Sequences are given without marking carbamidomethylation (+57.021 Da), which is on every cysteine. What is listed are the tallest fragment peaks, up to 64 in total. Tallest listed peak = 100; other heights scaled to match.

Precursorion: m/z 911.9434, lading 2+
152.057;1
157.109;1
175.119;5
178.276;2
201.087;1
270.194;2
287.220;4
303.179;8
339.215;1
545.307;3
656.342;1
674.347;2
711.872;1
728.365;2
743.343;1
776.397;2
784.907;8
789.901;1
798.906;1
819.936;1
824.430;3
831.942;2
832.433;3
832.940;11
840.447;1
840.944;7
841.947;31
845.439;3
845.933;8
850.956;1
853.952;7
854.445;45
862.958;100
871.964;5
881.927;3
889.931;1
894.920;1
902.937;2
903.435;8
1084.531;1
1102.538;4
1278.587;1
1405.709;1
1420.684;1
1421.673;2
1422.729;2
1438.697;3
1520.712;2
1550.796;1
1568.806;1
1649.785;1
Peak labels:
157.109 y1-H2O
175.119 y1
270.194 b2
303.179 y2
339.215 b3-H3PO4
545.307 y4
656.342 y5-H2O
674.347 y5
711.872 b12-H3PO4++
728.365 y12-H3PO4++
784.907 y13-H3PO4++
862.958 parent-H3PO4++
902.937 parent-H2O++
903.435 parent-NH3++
1084.531 y9-H2O
1102.538 y9
1278.587 b10
1422.729 b12-H3PO4
1520.712 b12
1550.796 b13-H3PO4
1568.806 y13-H3PO4
Leading candidate: RLS(ph)QRPTTEELEQR
Match probability: 95%
Competing matches: -
Modified residues: phosphorylation on S3; Error: -0.7 ppm; Matched intensity: 50%; Precursor neutral mass: 1821.872 Da

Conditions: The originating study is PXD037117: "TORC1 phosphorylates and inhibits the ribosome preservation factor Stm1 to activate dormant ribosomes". The study covers Saccharomyces cerevisiae and Homo sapiens. Sample details: extract: phosphopeptides (Fe(III)-IMAC enrichment). The spectra were recorded on Orbitrap Fusion Lumos.